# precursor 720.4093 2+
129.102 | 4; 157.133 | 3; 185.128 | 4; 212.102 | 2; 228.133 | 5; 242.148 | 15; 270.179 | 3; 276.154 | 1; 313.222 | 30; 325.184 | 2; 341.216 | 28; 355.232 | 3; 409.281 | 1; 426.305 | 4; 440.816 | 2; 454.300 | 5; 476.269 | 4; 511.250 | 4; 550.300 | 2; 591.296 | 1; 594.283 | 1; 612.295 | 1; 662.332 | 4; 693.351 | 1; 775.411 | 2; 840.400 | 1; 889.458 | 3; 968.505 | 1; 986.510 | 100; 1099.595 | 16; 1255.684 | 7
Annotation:
986.510 → y9
313.222 → a4
341.216 → b4
1099.595 → y10
242.148 → b3
1255.684 → y12
228.133 → int NL
454.300 → b5
476.269 → y4
185.128 → b2
426.305 → a5
662.332 → y6
129.102 → y1-H2O
511.250 → int PNLAD
889.458 → y8
157.133 → a2
270.179 → int GVI
325.184 → int IPN
550.300 → y10 2+
212.102 → int PN
775.411 → y7
612.295 → int PNLADT
591.296 → y5
968.505 → y9-H2O
276.154 → y2
Peptide call: LAGVIPNLADTVEK [0.99]
Mods: none
Chemical formula: C64H110N16O21
Theoretical neutral mass: 1438.8031 Da
Mass error: +0.6 ppm
Share of listed intensity explained: 96%
Bond coverage: 10 of 13

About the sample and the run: The sample was taken from Arabidopsis thaliana. The sample: strain: Col-0; extract: anti-YFP co-immunoprecipitate. Proteolytic enzyme: trypsin. Data were collected on Q Exactive. Fragments with a clear isotope pattern were recalculated as singly charged ions.